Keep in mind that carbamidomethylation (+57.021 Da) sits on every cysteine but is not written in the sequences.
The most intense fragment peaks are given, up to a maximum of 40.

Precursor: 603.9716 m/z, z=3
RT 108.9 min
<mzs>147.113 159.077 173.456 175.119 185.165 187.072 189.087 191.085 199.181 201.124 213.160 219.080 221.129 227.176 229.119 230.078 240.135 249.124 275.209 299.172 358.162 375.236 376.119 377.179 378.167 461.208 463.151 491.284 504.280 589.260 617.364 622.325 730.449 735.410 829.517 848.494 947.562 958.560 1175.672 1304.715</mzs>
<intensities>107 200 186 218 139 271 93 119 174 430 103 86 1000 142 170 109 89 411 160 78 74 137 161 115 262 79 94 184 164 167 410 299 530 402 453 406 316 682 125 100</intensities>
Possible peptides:
- ADTSMEDIVILMSEKK (0.99)
Mods: none
Molecular formula: C76H132N18O28S2
Monoisotopic mass: 1808.8900 Da
Precursor error: +1.6 ppm
Intensity explained: 32%
From protein: Sugar isomerase, KpsF/GutQ family (kdsD, D5REE4)
Residues: 215-230
Protein's organism: Fusobacterium nucleatum
Precursor neutral mass: 1808.893 Da
Order not fixed by the main ion series: A1-D2, T3-M5, D7-I8, S13-E14
Ion assignments: 147.113 is y1; 159.077 is a2; 187.072 is b2; 275.209 is y2; 358.162 is int. EDI; 376.119 is int. MED; 461.208 is int. LMSE; 463.151 is int. SMED; 491.284 is y4; 622.325 is y5; 735.410 is y6; 848.494 is y7; 947.562 is y8; 1175.672 is y10; 1304.715 is y11
Probable second peptide in the scan: TFEVILESLR [z=2] - 175.119 is y1; 249.124 is b2; 375.236 is y3; 378.167 is b3; 504.280 is y4; 617.364 is y5; 730.449 is y6; 829.517 is y7; 958.560 is y8

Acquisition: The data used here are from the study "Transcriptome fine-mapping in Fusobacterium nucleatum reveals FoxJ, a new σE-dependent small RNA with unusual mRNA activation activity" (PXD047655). The sample is from Fusobacterium nucleatum subsp. nucleatum ATCC 23726. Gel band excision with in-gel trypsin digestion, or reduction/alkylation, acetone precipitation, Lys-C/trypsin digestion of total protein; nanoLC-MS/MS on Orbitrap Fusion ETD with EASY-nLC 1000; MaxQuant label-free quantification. Sample conditions: strain: ATCC 23726; material: cells; genome: NZ_CP028109.1. Digest: trypsin. Fragment spectra were generated by HCD and measured on Orbitrap Fusion.